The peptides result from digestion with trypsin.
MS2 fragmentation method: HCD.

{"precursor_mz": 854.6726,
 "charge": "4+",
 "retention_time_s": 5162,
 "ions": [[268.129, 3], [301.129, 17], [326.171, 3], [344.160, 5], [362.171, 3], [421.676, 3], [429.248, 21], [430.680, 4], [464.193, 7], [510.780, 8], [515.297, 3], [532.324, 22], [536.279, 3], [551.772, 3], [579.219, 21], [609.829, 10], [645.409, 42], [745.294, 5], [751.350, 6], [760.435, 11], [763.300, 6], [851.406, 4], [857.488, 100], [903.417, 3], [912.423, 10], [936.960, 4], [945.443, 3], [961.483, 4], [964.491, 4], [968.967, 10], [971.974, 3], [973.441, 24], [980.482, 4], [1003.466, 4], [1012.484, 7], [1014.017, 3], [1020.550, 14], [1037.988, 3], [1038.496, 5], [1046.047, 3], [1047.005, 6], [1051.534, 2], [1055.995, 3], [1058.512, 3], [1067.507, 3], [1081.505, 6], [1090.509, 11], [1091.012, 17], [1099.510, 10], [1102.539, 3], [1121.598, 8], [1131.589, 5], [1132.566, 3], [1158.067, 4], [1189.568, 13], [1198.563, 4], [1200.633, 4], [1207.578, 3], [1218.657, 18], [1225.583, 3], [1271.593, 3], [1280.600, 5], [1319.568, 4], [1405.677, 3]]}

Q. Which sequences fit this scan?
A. YHYDPSPIPPLHM[Oxidation]TSALSSSPTYPDLPFIR
Conf.: 0.99

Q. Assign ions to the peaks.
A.
| m/z | ion |
|---|---|
| 301.13 | b2 |
| 326.17 | internal PDL |
| 344.16 | internal PTY-18 |
| 362.17 | internal PTY |
| 421.68 | b7-18^2 |
| 429.25 | y7^2 |
| 430.68 | b7^2 |
| 464.19 | b3 |
| 510.78 | y8^2 |
| 515.30 | y4-17 |
| 532.32 | y4 |
| 579.22 | b4 |
| 609.83 | y10^2 |
| 645.41 | y5 |
| 745.29 | b6-18 |
| 760.44 | y6 |
| 763.30 | b6 |
| 857.49 | y7 |
| 903.42 | b16-18^2 |
| 912.42 | b16^2 |
| 945.44 | a8 |
| 968.97 | b17^2 |
| 973.44 | b8 |
| 1012.48 | b18^2 |
| 1020.55 | y8 |
| 1056.00 | b19^2 |
| 1090.51 | b20-18^2 |
| 1091.01 | b20-18^2 M+1 |
| 1099.51 | b20^2 |
| 1121.60 | y9 |
| 1189.57 | b22-18^2 |
| 1198.56 | b22^2 |
| 1200.63 | y10-18 |
| 1218.66 | y10 |

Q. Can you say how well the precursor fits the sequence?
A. Computed m/z 854.6721, giving +0.5 ppm error.